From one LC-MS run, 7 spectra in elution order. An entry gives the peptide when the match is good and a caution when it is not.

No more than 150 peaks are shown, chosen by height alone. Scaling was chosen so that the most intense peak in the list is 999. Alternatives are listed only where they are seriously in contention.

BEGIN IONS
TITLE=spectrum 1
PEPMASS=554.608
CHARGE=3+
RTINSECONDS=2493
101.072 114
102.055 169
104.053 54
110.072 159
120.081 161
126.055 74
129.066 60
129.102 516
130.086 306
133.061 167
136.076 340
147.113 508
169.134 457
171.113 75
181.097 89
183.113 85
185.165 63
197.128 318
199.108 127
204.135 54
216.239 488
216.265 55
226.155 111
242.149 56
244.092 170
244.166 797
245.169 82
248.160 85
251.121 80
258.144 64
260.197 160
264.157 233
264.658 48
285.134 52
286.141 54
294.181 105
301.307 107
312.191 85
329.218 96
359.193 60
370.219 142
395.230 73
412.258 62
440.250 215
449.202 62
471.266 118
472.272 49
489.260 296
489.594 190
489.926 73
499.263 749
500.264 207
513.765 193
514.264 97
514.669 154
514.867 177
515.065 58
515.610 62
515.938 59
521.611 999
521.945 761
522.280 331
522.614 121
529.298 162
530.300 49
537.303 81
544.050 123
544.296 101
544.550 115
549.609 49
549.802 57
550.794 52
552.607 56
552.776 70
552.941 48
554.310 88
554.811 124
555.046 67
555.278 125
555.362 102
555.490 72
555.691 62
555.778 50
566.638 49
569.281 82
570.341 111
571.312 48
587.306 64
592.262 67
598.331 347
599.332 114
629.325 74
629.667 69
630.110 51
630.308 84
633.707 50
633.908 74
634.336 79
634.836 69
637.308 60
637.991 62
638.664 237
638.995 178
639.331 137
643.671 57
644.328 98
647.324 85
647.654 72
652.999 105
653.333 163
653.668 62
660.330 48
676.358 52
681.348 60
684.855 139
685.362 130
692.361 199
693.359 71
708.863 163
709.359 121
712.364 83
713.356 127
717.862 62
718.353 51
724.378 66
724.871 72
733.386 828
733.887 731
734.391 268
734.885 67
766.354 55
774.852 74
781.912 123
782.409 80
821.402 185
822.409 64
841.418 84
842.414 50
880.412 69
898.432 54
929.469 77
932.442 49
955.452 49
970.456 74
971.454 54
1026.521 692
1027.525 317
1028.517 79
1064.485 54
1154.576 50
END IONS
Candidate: RAAAEVN[Deamidated]QEYGLDPK
Chance of being right: 98%
Species: Mus musculus
Order taken from the database: R1-A4, G11-L12
Peak identities: 244.166 = y(2); 499.263 = b(5); 129.102 = y(1)-H2O; 147.113 = y(1); 598.331 = b(6); 136.076 = Y immonium; 130.086 = y(1)-NH3; 500.264 = b(5) M+1; 692.361 = y(6); 821.402 = y(7); 102.055 = E immonium; 529.298 = y(5); 370.219 = b(4); 685.362 = a(7); 713.356 = b(7); 471.266 = a(5); 101.072 = Q immonium; 599.332 = b(6) M+1; 226.155 = y(2)-H2O; 841.418 = b(8); 245.169 = y(2) M+1; 970.456 = b(9); 693.359 = y(6) M+1; 822.409 = y(7) M+1; 449.202 = internal YGLD; 359.193 = y(3); 1064.485 = y(9); 971.454 = b(9) M+1; 286.141 = internal GLD; 842.414 = b(8) M+1; 530.300 = y(5) M+1; 932.442 = y(8)-NH3; 472.272 = a(5) M+1

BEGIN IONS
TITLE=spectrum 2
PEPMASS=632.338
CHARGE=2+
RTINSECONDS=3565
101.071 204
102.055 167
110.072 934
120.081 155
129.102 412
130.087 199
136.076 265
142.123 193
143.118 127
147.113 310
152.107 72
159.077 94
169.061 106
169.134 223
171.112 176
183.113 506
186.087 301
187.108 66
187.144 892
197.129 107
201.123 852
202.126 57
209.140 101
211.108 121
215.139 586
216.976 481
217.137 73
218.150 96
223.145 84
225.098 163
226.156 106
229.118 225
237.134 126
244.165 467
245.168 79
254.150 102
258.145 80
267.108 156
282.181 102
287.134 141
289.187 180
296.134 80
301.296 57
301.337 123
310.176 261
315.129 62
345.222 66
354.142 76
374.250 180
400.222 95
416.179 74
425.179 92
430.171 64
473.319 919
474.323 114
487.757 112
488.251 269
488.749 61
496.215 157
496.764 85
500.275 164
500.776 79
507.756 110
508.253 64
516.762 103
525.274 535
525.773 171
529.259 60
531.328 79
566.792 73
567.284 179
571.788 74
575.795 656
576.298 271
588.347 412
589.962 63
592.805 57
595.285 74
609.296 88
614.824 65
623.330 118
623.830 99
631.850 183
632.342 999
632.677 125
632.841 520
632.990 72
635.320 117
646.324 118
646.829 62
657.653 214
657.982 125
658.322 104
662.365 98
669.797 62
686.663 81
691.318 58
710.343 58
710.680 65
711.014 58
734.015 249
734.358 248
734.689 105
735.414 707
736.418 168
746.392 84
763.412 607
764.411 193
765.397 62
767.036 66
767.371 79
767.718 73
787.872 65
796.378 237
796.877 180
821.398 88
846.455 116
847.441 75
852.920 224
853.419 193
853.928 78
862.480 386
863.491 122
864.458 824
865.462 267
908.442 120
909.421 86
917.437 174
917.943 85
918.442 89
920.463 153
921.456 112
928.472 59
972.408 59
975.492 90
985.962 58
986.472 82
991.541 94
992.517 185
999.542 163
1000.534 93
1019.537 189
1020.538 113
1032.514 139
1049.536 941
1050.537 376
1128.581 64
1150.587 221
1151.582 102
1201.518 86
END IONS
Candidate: LTGQEFDVRAK
Chance of being right: 99%
Species: Mus musculus
Specificity: one end was not made by the enzyme
Order taken from the database: none
Peak identities: 632.342 = p++; 1049.536 = y(9); 473.319 = y(4); 187.144 = a(2); 201.123 = y(2)-NH3; 864.458 = y(7); 735.414 = y(6); 575.795 = y(10)++; 215.139 = b(2); 525.274 = y(9)++; 632.841 = p++ M+1; 244.165 = a(3); 129.102 = y(1)-H2O; 588.347 = y(5); 1050.537 = y(9) M+1; 147.113 = y(1); 186.087 = internal GQ; 576.298 = y(10)++ M+1; 488.251 = y(8)-NH3++; 865.462 = y(7) M+1; 1150.587 = y(10); 101.071 = Q immonium; 130.087 = y(1)-NH3; 992.517 = y(8); 374.250 = y(3); 567.284 = y(10)-NH3++; 525.773 = y(9)++ M+1; 736.418 = y(6) M+1; 102.055 = E immonium; 120.081 = F immonium; 287.134 = internal TGQ; 1032.514 = y(9)-NH3; 623.330 = p-H2O++; 846.455 = y(7)-H2O; 474.323 = y(4) M+1; 487.757 = y(8)-H2O++; 197.129 = b(2)-H2O; 658.322 = b(6)-H2O; 516.762 = y(9)-NH3++; 254.150 = b(3)-H2O; 1151.582 = y(10) M+1; 623.830 = p-H2O++ M+1; 218.150 = y(2); 400.222 = b(4); 159.077 = internal TG; 975.492 = y(8)-NH3; 496.764 = y(8)++; 245.168 = a(3) M+1; 416.179 = internal TGQE; 566.792 = y(10)-H2O++; 315.129 = internal GQE; 488.749 = y(8)-NH3++ M+1; 529.259 = b(5); 202.126 = y(2)-NH3 M+1

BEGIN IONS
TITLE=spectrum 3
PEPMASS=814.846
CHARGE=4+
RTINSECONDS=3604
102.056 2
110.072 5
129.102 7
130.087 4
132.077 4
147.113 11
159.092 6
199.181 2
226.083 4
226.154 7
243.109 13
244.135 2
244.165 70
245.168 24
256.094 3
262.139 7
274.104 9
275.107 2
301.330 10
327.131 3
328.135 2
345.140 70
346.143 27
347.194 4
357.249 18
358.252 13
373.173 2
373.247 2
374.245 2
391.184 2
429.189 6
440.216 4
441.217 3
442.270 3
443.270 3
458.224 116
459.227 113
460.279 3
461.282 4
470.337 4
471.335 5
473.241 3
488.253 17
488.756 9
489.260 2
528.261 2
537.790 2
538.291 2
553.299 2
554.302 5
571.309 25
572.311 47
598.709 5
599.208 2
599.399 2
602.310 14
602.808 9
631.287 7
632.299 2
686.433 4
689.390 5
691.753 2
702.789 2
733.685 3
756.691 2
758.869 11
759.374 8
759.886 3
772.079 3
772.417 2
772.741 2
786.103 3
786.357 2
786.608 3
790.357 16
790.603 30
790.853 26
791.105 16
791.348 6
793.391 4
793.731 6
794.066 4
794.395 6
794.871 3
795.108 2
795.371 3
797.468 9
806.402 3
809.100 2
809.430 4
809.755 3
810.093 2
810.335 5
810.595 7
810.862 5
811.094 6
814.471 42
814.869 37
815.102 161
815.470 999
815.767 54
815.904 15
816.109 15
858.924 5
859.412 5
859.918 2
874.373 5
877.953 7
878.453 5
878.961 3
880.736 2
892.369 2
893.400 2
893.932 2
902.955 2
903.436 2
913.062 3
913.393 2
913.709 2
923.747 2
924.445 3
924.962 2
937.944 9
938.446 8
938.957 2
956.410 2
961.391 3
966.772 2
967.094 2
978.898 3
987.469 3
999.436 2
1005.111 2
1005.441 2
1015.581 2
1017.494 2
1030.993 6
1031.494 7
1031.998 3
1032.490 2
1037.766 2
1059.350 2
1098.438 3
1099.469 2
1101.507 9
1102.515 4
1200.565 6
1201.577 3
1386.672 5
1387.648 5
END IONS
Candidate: RREFITGDVEPTDAESAWHS[Phospho]ENEEEDK
Chance of being right: 85%
Species: Mus musculus
Order taken from the database: R1-D8, P11-D13, S16-A17, E21-E23
Peak identities: 790.603 = p-H3PO4++++ M+1; 790.853 = p-H3PO4++++ M+2; 571.309 = b(4)-H2O; 488.253 = b(8)++; 790.357 = p-H3PO4++++; 791.105 = p-H3PO4++++ M+3; 602.310 = b(10)++; 147.113 = y(1); 758.869 = b(13)++; 488.756 = b(8)++ M+1; 602.808 = b(10)++ M+1; 937.944 = b(17)++; 274.104 = internal TGD; 938.446 = b(17)++ M+1; 759.374 = b(13)++ M+1; 129.102 = y(1)-H2O; 1031.494 = b(18)++ M+1; 810.595 = p-NH3++++; 262.139 = y(2); 794.395 = b(14)++; 159.092 = W immonium; 1030.993 = b(18)++; 858.924 = b(15)++; 110.072 = H immonium; 598.709 = y(9)++; 810.335 = p-H2O++++; 130.087 = y(1)-NH3; 961.391 = y(8)-H3PO4; 1098.438 = y(9)-H3PO4; 913.062 = b(23)+++; 1031.998 = b(18)++ M+2; 256.094 = internal TGD-H2O; 391.184 = y(3); 599.208 = y(9)++ M+1; 537.790 = b(9)++; 489.260 = b(8)++ M+2; 102.056 = E immonium; 893.932 = b(16)-NH3++; 913.393 = b(23)+++ M+1; 538.291 = b(9)++ M+1; 373.173 = y(3)-H2O; 892.369 = y(7); 275.107 = internal TGD M+1; 691.753 = y(10)++; 1059.350 = y(8)

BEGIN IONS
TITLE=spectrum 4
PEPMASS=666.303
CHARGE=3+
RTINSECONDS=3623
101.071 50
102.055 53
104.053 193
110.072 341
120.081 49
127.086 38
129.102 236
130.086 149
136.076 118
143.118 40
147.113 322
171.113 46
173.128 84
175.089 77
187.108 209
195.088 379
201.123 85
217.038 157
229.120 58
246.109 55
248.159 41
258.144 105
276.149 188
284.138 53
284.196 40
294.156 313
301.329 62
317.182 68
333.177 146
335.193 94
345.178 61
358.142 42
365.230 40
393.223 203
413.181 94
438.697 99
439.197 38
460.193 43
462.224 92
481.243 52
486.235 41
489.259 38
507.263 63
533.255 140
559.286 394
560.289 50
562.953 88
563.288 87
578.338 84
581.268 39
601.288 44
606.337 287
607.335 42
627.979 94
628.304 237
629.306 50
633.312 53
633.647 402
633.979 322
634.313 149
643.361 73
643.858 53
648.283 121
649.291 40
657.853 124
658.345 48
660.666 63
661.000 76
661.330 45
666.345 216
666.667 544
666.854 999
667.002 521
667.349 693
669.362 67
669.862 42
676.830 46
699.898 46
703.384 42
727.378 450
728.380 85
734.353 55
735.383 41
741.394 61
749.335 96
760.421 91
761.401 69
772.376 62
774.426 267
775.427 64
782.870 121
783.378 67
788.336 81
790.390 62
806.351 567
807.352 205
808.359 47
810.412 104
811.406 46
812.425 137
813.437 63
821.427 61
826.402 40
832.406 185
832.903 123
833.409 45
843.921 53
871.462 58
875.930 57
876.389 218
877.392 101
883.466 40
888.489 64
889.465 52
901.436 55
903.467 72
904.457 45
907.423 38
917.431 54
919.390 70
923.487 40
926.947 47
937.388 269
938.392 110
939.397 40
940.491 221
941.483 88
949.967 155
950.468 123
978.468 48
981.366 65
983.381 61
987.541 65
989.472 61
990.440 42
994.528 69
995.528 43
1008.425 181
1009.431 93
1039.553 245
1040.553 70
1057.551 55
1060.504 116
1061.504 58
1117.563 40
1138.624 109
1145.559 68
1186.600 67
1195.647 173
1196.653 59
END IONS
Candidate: LC[Dioxidation]RVEQDLAMGTDAEGEK
Chance of being right: 80%
Peak identities: 806.351 = y(8); 147.113 = y(1); 937.388 = y(9); 129.102 = y(1)-H2O; 876.389 = b(7); 807.352 = y(8) M+1; 104.053 = M immonium; 1008.425 = y(10); 130.086 = y(1)-NH3; 333.177 = y(3); 533.255 = y(5); 648.283 = y(6); 1060.504 = b(9); 938.392 = y(9) M+1; 258.144 = y(2)-H2O; 877.392 = b(7) M+1; 438.697 = b(7)++; 749.335 = y(7); 1009.431 = y(10) M+1; 462.224 = y(4); 788.336 = y(8)-H2O; 919.390 = y(9)-H2O; 989.472 = b(8); 1061.504 = b(9) M+1; 102.055 = E immonium; 633.312 = b(5); 101.071 = Q immonium; 808.359 = y(8) M+2; 460.193 = y(9)-H2O++; 486.235 = b(8)-H2O++; 939.397 = y(9) M+2; 649.291 = y(6) M+1; 439.197 = b(7)++ M+1

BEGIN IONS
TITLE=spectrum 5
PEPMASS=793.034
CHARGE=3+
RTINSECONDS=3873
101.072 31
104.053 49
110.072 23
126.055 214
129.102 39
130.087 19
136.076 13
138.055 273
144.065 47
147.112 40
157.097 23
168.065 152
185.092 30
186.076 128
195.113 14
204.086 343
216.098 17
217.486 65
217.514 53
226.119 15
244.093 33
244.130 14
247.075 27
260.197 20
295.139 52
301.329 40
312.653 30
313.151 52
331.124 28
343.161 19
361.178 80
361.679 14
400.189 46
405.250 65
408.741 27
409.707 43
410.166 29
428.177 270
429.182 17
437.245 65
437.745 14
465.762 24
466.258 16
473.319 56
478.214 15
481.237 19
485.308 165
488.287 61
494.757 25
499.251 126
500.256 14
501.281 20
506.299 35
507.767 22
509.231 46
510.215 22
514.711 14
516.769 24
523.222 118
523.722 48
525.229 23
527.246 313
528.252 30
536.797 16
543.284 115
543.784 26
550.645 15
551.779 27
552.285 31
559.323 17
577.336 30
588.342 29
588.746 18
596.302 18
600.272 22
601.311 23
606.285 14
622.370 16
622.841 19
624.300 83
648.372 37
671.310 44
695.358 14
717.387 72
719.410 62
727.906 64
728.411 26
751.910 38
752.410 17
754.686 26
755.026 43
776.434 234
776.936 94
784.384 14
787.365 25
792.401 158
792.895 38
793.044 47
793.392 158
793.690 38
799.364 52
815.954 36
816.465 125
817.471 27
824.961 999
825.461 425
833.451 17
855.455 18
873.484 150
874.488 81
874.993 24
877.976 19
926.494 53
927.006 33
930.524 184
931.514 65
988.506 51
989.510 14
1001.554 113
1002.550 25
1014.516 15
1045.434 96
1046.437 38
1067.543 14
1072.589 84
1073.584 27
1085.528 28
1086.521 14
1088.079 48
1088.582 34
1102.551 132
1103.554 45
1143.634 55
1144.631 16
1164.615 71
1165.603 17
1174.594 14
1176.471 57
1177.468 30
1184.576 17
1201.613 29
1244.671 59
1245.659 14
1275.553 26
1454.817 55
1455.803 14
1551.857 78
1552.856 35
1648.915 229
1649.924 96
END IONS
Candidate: N[Deamidated]QREAAQMDMVNDGVEDLRGK
Chance of being right: 95%
Species: Mus musculus
Order taken from the database: N1-Q2, E4-A5, M8-D9, L18-G20
Peak identities: 873.484 = y(8); 1102.551 = y(10); 816.465 = y(7); 523.222 = b(9)++; 1045.434 = b(9); 874.488 = y(8) M+1; 717.387 = y(6); 437.245 = y(8)++; 1176.471 = b(10); 473.319 = y(4); 799.364 = b(7); 988.506 = y(9); 104.053 = M immonium; 523.722 = b(9)++ M+1; 400.189 = b(3); 1103.554 = y(10) M+1; 671.310 = b(6); 147.112 = y(1); 129.102 = y(1)-H2O; 1046.437 = b(9) M+1; 244.093 = b(2); 101.072 = Q immonium; 552.285 = y(10)++ M+1; 1177.468 = b(10) M+1; 588.342 = y(5); 1201.613 = y(11); 1085.528 = y(10)-NH3; 817.471 = y(7) M+1; 551.779 = y(10)++; 1275.553 = b(11); 494.757 = y(9)++; 787.365 = p-NH3+++; 601.311 = y(11)++; 600.272 = b(5); 130.087 = y(1)-NH3; 855.455 = y(8)-H2O; 588.746 = b(10)++; 216.098 = a(2); 1184.576 = y(11)-NH3; 437.745 = y(8)++ M+1; 514.711 = b(9)-NH3++; 989.510 = y(9) M+1

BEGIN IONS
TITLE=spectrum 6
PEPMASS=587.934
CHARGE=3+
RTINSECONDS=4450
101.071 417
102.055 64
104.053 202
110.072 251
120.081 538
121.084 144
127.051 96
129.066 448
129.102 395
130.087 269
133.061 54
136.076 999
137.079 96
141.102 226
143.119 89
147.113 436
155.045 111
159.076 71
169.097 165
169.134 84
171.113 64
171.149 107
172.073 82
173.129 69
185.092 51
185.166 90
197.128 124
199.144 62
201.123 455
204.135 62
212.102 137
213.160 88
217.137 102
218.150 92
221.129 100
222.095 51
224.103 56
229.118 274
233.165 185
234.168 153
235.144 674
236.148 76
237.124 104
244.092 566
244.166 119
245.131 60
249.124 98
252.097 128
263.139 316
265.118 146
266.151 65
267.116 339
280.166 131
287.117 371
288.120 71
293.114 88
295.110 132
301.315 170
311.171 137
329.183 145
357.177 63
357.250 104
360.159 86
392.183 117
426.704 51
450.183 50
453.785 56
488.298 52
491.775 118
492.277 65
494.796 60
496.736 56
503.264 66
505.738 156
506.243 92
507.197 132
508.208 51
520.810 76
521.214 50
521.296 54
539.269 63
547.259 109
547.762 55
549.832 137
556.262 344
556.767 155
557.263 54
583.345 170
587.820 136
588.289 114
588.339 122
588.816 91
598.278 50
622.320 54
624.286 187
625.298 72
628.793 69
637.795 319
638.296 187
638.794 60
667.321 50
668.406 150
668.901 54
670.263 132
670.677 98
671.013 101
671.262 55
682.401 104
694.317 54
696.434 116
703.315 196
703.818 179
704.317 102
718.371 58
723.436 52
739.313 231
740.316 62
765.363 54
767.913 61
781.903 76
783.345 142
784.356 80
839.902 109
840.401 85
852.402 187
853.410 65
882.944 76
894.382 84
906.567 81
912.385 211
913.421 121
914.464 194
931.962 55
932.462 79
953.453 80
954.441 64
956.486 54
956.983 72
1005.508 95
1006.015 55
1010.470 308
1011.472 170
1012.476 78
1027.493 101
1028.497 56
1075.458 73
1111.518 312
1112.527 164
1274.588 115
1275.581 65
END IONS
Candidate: GADIMYTGTLDCW[Dioxidation]RK
Chance of being right: 50%
Not ruled out: GADIMYTGTLDC[Dioxidation]WRK - 40%
The site of the modification is ambiguous.
Species: Mus musculus
Peak identities (top candidate): 136.076 = Y immonium; 244.092 = b(3); 129.066 = b(2); 147.113 = y(1); 101.071 = a(2); 129.102 = y(1)-H2O; 556.262 = y(9)++; 637.795 = y(10)++; 1111.518 = y(9); 1010.470 = y(8); 130.087 = y(1)-NH3; 739.313 = y(5); 104.053 = M immonium; 703.315 = y(11)++; 638.296 = y(10)++ M+1; 852.402 = y(6); 624.286 = y(4); 703.818 = y(11)++ M+1; 1011.472 = y(8) M+1; 1112.527 = y(9) M+1; 505.738 = y(8)++; 556.767 = y(9)++ M+1; 329.183 = a(4); 1274.588 = y(10); 547.259 = y(9)-H2O++; 704.317 = y(11)++ M+2; 137.079 = Y immonium M+1; 506.243 = y(8)++ M+1; 360.159 = internal DIM; 953.453 = y(7); 1012.476 = y(8) M+2; 628.793 = y(10)-H2O++; 853.410 = y(6) M+1; 1275.581 = y(10) M+1; 357.177 = b(4); 740.316 = y(5) M+1; 638.794 = y(10)++ M+2; 496.736 = y(8)-H2O++; 547.762 = y(9)-H2O++ M+1; 694.317 = y(11)-H2O++; 426.704 = y(6)++

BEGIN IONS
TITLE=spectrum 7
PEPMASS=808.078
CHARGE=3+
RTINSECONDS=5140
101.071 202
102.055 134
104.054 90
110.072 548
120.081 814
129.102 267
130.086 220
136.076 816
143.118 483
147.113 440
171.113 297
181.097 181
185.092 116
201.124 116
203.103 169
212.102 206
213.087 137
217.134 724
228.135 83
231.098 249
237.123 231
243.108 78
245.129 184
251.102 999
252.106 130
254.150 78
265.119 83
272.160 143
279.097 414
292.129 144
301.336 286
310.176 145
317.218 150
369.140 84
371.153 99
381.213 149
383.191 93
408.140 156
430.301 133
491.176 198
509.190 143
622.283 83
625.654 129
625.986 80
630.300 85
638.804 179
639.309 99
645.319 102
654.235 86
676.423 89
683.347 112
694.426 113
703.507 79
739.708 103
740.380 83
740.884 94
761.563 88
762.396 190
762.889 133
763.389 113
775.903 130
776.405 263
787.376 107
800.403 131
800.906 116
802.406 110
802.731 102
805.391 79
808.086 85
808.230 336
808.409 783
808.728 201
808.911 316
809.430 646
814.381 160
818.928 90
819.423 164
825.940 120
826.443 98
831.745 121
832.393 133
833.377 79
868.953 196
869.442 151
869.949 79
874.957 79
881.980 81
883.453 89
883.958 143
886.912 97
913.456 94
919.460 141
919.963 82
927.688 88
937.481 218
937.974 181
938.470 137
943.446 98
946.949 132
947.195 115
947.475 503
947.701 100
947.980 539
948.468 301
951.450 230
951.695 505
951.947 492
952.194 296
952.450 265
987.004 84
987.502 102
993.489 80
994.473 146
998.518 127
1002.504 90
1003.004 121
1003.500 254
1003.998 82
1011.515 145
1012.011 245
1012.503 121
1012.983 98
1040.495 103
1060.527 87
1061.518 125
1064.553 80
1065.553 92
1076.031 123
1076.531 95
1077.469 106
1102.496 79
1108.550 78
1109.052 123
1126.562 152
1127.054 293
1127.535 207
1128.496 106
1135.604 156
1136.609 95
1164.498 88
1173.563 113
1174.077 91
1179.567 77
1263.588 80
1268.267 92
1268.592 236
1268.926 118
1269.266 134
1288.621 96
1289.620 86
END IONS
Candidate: AVTEQGAELSNEERN[Deamidated]LLSVAYK
Chance of being right: 45%
Not ruled out: AVTEQGAELSN[Deamidated]EERNLLSVAYK - 35%
The site of the modification is ambiguous.
Species: Mus musculus
Peak identities (top candidate): 136.076 = Y immonium; 947.980 = y(17)++ M+1; 947.475 = y(17)++; 143.118 = a(2); 147.113 = y(1); 171.113 = b(2); 1127.054 = y(20)++ M+1; 129.102 = y(1)-H2O; 1003.500 = y(18)-NH3++ M+1; 1012.011 = y(18)++ M+1; 130.086 = y(1)-NH3; 101.071 = Q immonium; 762.396 = y(13)++; 819.423 = y(14)++ M+1; 1126.562 = y(20)++; 381.213 = y(3); 310.176 = y(2); 1011.515 = y(18)++; 272.160 = b(3); 883.958 = y(15)++ M+1; 102.055 = E immonium; 1076.031 = y(19)++; 1003.004 = y(18)-NH3++; 802.406 = p-NH3+++; 1012.983 = b(19)-NH3++; 1076.531 = y(19)++ M+1; 383.191 = b(4)-H2O; 818.928 = y(14)++; 1002.504 = y(18)-H2O++; 883.453 = y(15)++; 1003.998 = y(18)-NH3++ M+2; 254.150 = b(3)-H2O

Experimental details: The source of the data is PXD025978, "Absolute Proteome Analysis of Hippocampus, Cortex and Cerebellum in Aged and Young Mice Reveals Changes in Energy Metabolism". The biological material was derived from Mus musculus. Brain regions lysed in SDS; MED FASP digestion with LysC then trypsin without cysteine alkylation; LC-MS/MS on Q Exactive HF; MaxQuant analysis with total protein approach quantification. Experimental condition: strain: C57BL/10J; extract: SDS lysate, MED FASP LysC and trypsin digest. The protease here was trypsin. Note that the data were acquired on Q Exactive HF with HCD fragmentation.